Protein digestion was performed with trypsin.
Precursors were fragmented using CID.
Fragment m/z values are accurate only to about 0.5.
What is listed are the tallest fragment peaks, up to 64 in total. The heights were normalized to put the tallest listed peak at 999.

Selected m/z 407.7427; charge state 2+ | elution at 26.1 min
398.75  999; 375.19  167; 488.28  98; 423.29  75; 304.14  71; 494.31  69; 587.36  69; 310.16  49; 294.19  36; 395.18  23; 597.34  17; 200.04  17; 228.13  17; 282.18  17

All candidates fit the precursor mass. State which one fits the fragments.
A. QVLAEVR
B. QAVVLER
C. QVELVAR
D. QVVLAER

Chosen: D (QVVLAER).

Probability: 99%
What each peak is:
304.14 y2
375.19 y3
488.28 y4
587.36 y5
294.19 y5^2
228.13 b2
310.16 b3-NH3
423.29 b4-NH3
494.31 b5-NH3
398.75 parent-H2O^2